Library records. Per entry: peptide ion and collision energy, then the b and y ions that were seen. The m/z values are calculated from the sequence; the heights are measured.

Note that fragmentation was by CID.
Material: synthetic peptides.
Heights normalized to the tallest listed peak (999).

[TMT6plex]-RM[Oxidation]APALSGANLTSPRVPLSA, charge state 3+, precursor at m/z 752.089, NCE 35
386.271	28	b1
387.224	83	y4
443.263	83	b6 2+
486.292	55	y5
515.289	139	b8 2+
550.808	278	b9 2+
607.829	999	b10 2+
642.393	28	y6
664.371	721	b11 2+
701.397	55	b4
714.895	472	b12 2+
739.446	361	y7
741.917	55	y15 2+
826.478	500	y8
884.988	55	b15 2+
885.518	139	b6
927.526	999	y9
934.522	250	b16 2+
972.550	28	b7
1039.591	278	b18 2+
1040.610	278	y10
1100.608	28	b9
1154.653	194	y11
1214.651	55	b10
1225.690	28	y12
1282.711	28	y13
1369.743	55	y14